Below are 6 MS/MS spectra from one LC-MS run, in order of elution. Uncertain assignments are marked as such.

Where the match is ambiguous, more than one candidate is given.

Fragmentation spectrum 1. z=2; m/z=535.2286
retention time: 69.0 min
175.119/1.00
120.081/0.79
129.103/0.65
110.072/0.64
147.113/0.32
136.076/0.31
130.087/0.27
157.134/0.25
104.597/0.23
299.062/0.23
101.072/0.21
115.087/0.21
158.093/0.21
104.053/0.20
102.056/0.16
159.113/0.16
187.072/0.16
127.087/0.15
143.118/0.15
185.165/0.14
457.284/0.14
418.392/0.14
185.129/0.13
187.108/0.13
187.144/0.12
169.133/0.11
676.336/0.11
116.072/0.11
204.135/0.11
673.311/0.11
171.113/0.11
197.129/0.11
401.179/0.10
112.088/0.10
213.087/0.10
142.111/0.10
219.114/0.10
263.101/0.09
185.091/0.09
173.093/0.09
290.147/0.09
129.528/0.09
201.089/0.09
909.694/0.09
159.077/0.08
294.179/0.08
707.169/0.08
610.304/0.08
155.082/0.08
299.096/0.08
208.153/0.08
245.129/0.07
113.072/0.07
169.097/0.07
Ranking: not identified

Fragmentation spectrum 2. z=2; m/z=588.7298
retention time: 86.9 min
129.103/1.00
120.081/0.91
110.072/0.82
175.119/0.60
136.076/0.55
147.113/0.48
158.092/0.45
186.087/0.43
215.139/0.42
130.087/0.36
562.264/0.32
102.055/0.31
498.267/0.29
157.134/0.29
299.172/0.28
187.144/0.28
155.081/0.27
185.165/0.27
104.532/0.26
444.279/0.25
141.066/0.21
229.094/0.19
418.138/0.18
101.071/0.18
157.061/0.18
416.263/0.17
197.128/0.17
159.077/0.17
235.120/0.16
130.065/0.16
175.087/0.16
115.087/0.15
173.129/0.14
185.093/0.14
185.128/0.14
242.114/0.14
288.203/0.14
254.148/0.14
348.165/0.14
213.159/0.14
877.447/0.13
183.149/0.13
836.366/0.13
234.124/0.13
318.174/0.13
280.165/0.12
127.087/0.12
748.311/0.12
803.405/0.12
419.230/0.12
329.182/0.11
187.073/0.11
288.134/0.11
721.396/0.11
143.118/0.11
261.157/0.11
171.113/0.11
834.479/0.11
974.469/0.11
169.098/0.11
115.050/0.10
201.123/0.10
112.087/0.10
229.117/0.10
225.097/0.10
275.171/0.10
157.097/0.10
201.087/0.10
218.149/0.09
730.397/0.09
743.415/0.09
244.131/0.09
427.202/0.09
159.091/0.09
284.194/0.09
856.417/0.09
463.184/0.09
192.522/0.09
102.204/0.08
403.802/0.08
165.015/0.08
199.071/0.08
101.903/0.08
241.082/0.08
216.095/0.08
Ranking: no peptide assigned

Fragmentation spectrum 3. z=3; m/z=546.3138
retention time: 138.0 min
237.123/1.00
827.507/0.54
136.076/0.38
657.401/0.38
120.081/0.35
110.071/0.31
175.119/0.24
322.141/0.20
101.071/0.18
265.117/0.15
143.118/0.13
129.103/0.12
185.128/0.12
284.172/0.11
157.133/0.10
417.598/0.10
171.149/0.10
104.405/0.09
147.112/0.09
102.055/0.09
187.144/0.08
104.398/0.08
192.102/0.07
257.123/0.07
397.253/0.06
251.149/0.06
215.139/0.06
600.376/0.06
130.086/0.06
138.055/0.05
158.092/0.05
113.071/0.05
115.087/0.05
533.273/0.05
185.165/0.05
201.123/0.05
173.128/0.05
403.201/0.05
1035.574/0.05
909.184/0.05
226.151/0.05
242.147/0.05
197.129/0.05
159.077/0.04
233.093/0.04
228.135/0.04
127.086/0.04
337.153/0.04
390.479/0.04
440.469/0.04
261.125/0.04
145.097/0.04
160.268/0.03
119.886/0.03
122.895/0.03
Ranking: none found

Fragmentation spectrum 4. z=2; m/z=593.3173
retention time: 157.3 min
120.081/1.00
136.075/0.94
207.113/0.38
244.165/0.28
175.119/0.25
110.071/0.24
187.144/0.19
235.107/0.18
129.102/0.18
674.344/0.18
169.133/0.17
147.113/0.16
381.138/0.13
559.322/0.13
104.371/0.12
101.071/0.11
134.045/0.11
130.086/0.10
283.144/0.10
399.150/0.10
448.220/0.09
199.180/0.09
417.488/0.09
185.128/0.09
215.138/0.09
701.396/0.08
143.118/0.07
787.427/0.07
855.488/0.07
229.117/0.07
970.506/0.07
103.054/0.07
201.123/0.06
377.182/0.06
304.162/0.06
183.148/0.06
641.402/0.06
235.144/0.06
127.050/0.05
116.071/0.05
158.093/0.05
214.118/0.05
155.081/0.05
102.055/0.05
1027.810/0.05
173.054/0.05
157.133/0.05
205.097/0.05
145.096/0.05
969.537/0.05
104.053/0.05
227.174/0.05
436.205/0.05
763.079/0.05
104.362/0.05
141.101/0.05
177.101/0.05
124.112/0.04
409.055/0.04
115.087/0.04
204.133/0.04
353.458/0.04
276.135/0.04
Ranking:
#1 AYFYVNAIPK	tentative, 55%
Fragment assignments: 120.081 imm F; 136.075 imm Y; 207.113 a(2)+; 244.165 y(2)+; 235.107 b(2)+; 129.102 y(1)-H2O+; 147.113 y(1)+; 130.086 y(1)-NH3+; 448.220 int(YVNA); 185.128 int(AI); 787.427 y(7)-NH3+; 377.182 int(YVN); 641.402 y(6)+; 214.118 int(VN); 157.133 int(AI-CO)

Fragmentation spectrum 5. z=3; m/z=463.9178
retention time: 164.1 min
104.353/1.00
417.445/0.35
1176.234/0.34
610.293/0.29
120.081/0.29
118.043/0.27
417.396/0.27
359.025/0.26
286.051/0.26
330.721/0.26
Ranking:
#1 IYIHPRYNWK	speculative, 25%
Fragment assignments: 610.293 y(4)+

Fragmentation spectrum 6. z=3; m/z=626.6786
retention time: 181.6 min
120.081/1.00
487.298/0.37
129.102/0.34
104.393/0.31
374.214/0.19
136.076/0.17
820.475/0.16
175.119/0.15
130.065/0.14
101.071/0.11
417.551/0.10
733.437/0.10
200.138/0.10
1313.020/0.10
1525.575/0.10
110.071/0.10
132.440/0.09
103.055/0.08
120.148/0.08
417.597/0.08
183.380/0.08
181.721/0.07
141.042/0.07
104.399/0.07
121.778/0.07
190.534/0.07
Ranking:
#1 IKAQGVAQDFSFVLAQR	good, 90%
Fragment assignments: 120.081 imm F; 487.298 y(4)+; 374.214 y(3)+; 820.475 y(7)+; 175.119 y(1)+; 101.071 imm Q; 733.437 y(6)+; 200.138 int(KA)

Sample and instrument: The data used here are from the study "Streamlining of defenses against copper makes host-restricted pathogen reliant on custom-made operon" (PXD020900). Material from Bordetella bronchiseptica was analysed. The study examines how Bordetella species cope with copper excess. Bacteria grown in Stainer-Scholte medium with or without 2 mM CuSO4 were analysed by shotgun proteomics of soluble and insoluble fractions to find copper-induced proteins. Sample details: material: cells; medium: Stainer-Scholte medium. enzyme=trypsin. Instrument of acquisition: Q Exactive.